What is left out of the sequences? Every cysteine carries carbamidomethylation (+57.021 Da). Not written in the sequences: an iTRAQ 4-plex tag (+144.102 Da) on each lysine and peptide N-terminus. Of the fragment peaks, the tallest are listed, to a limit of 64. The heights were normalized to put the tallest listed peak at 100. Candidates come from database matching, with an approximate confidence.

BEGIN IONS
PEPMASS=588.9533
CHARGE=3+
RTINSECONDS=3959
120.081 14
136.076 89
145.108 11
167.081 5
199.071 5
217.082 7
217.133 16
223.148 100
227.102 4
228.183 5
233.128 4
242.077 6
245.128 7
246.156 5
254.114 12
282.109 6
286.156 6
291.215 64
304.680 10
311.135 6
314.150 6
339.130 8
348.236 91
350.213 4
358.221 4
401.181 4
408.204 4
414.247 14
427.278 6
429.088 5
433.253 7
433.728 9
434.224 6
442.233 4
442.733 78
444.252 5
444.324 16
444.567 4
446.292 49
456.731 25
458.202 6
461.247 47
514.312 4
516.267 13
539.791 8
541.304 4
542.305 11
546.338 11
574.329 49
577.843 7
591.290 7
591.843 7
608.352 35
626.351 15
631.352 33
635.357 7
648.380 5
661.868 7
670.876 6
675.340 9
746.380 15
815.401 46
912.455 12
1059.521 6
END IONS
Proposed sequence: TSQLGDS(+79.97)PFYPGK
Conf.: confident, 99%
Could also be: none in contention
Modifications: phosphorylation on S7; Calculated mass: 1763.8375 Da; Precursor mass error: +0.3 ppm; Bonds covered: 9 of 12; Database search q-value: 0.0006; Species: Homo sapiens
Ions assigned: Imm-F (120.081), Imm-Y (136.076), cleaved tag (145.108), int. PF-CO (217.133), y3²⁺ (223.148), int. PF (245.128), b1 (246.156), y1 (291.215), y4²⁺ (304.680), y2 (348.236), y3-H2O (427.278), a3 (433.253), b3 (461.247), a4 (546.338), b4 (574.329), y4 (608.352), b5 (631.352), b6 (746.380), b7-H3PO4 (815.401), b8-H3PO4 (912.455), b9-H3PO4 (1059.521)

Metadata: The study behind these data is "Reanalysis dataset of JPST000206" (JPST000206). The sample was sourced from Homo sapiens. enzyme=trypsin. The instrument used was LTQ Orbitrap Velos.